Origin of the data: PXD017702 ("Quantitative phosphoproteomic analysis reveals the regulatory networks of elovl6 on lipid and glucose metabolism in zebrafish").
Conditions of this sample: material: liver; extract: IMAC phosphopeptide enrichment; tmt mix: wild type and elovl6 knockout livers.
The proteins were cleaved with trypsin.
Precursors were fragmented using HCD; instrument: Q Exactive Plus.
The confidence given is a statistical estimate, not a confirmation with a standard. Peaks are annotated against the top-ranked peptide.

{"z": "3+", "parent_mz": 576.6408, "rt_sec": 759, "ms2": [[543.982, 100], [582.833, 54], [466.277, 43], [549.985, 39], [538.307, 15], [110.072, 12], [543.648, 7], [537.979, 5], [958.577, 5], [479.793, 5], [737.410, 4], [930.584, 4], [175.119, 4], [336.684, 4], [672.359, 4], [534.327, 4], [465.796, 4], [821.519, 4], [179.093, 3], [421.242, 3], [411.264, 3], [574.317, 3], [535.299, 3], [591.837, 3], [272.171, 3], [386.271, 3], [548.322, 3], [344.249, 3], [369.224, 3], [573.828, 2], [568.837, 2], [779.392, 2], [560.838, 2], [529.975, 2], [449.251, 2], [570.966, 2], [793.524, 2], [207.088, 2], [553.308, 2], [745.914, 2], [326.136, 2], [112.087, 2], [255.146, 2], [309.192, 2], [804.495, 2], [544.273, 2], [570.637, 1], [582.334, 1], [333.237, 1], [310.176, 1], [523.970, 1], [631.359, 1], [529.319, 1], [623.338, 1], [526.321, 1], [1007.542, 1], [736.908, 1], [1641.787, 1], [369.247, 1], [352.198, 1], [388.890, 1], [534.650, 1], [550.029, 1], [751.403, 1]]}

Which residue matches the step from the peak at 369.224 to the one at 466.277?
The gap comes to 97.053. The residue that fits is proline (P), residue mass 97.053.

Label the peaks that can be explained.
y1 (175.119), y2 (272.171), y3 (369.224), y4 (466.277), b1 (386.271), b5 (821.519), b5++ (411.264), b6 (958.577), b6++ (479.793), b7++ (548.322), y2-NH3 (255.146), y3-NH3 (352.198), y4-NH3 (449.251), y5-H3PO4 (535.299), y6-H3PO4 (672.359), y6-H3PO4++ (336.684), b5-NH3 (804.495), b8-H3PO4++ (582.833), b9-H3PO4++ (631.359), a5 (793.524), a6 (930.584), p-H3PO4+++ (543.982), p-H2O+++ (570.637), p-NH3+++ (570.966), imm H (110.072), imm R-NH3 (112.087)

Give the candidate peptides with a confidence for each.
[+229.1629]-RPPLQHHS[+79.9663]PPPR - confident, 99%

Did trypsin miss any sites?
The peptide contains none.

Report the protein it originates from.
Serine/arginine-rich splicing factor 9 (srsf9, F1QVC6), residues 231 to 242.